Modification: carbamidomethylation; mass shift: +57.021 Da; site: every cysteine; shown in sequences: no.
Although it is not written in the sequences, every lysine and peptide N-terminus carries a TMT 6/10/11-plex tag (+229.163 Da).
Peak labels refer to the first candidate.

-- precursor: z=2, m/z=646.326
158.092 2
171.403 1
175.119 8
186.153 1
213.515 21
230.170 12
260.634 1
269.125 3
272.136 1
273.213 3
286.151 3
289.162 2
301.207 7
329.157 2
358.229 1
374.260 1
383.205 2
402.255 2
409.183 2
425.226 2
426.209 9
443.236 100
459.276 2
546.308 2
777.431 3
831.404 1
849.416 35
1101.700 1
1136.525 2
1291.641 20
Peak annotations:
m/z 175.119: y1 +R
m/z 289.162: y2 +N
m/z 443.236: y4 +PG
m/z 301.207: b1 +A
m/z 402.255: b2 +T
m/z 459.276: b3 +G
m/z 546.308: b4 +S
m/z 849.416: b7 +TSD
m/z 158.092: y1-17
m/z 272.136: y2-17
m/z 329.157: y3-17
m/z 425.226: y4-18
m/z 426.209: y4-17
m/z 831.404: b7-18
m/z 273.213: a1
m/z 374.260: a2
m/z 1291.641: precursor
m/z 269.125: internal PGN
m/z 230.170: tag ion
Proposed sequence: ATGSTSDPGNR [0.99]
Formula: C48[13C]4H87N16[15N]O21 | Calculated monoisotopic mass: 1290.6367 Da | Protein match: Ubiquitin carboxyl-terminal hydrolase CYLD (CYLD, Q9NQC7) | Position in protein: 339-349 | Order taken from the database: T5-D7, P8-G9

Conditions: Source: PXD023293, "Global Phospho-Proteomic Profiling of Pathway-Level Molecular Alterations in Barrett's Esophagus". Species of origin: Homo sapiens. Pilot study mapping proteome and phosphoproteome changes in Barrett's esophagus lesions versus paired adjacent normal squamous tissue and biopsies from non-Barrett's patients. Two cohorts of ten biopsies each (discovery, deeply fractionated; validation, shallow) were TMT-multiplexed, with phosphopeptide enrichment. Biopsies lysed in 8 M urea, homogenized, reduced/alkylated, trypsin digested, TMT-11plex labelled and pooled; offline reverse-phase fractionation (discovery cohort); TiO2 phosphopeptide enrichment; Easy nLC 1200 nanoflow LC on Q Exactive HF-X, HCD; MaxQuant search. Conditions of this sample: material: esophageal biopsy; multiplexed: Barrett's esophagus, paired adjacent normal and non-Barrett's control biopsies. Digested with trypsin. The mass spectrometer used for acquisition was Q Exactive HF-X. These are deconvoluted peaks, so an ion of higher charge, the precursor included, can appear at its 1+ m/z.